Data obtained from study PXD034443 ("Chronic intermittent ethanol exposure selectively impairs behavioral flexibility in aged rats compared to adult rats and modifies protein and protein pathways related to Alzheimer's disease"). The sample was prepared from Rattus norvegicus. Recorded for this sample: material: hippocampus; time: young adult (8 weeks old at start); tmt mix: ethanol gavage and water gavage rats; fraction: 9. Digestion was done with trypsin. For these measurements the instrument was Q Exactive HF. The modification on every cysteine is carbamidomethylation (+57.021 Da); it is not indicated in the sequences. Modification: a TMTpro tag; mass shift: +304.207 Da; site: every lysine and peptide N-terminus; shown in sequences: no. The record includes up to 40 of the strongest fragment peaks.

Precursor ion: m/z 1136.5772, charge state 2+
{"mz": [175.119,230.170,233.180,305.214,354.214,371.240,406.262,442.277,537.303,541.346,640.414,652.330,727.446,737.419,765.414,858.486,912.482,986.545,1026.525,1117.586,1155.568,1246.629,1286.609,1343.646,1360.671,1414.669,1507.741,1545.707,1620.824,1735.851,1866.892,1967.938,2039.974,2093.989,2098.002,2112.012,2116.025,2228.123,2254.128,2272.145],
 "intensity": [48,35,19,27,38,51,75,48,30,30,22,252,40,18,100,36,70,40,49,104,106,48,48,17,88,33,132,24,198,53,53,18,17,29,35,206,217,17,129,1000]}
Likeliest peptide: TMDIFNEMQMSVVAPVR - 0.99
Mods: only the fixed ones
Theoretical neutral mass: 2271.1386 Da
Precursor mass error: +0.5 ppm
Cleavages seen: 15 of 16
Protein: Reticulon-4 (Rtn4, Q9JK11)
Position in protein: 347-363
Protein's organism: Rattus norvegicus
Stretches of unproven order: P15-V16
Peak annotations: 175.119 (y1); 305.214 (tag ion); 354.214 (y3-NH3); 371.240 (y3); 406.262 (b1); 442.277 (y4); 537.303 (b2); 541.346 (y5); 640.414 (y6); 652.330 (b3); 727.446 (y7); 737.419 (a4); 765.414 (b4); 858.486 (y8); 912.482 (b5); 986.545 (y9); 1026.525 (b6); 1117.586 (y10); 1155.568 (b7); 1246.629 (y11); 1286.609 (b8); 1343.646 (y12-NH3); 1360.671 (y12); 1414.669 (b9); 1507.741 (y13); 1545.707 (b10); 1620.824 (y14); 1735.851 (y15); 1866.892 (y16); 2272.145 (precursor)